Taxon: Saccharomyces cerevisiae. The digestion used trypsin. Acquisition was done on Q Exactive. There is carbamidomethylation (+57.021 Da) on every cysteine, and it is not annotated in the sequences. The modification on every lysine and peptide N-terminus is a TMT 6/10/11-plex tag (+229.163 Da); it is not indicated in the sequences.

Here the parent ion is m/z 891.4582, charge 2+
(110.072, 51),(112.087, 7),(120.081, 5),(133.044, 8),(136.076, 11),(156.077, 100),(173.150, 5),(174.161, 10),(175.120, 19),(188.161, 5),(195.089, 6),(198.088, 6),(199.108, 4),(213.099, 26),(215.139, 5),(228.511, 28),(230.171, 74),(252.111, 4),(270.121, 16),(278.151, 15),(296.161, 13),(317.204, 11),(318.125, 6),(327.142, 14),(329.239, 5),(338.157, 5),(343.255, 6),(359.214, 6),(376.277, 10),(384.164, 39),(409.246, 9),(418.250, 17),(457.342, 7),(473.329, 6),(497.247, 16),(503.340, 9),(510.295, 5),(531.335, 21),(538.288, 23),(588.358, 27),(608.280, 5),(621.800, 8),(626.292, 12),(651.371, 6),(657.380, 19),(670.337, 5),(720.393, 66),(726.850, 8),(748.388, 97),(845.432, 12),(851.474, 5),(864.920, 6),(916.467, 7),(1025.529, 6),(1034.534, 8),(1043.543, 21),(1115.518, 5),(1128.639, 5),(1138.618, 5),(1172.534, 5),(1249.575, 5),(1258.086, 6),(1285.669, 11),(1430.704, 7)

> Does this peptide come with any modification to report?
No modifications to list.

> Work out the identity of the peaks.
y1 156.077, y2 213.099, y3 270.121, y4 327.142, y5 384.164, y6 497.247, y7 626.292, y11 1034.534, b1 317.204, b2 418.250, b3 531.335, b4 588.358, b5 748.388, b8 1043.543, b10 1285.669, y2-H2O 195.089, y3-H2O 252.111, y7-H2O 608.280, b8-H2O 1025.529, b9-H2O 1138.618, a3 503.340, a5 720.393, internal PT 199.108, internal TL 215.139, internal PPT-H2O 278.151, internal PPT 296.161, internal PPTI 409.246, internal PPTIE 538.288, internal PPTIEI 651.371, immonium H 110.072, immonium C(cam) 133.044, whole tag 230.171

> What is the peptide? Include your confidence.
STLGCPPTIEIGGGGH
Estimated confidence: secure, 99%

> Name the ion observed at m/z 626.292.
m/z 626.292 = y7; the last 7 residues (EIGGGGH), charge 1+.

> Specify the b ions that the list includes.
b1, b2, b3, b4, b5, b8 and b10.

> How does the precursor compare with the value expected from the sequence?
Against the calculated m/z of 891.4563, the error is +2.1 ppm.

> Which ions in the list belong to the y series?
y1, y2, y3, y4, y5, y6, y7 and y11.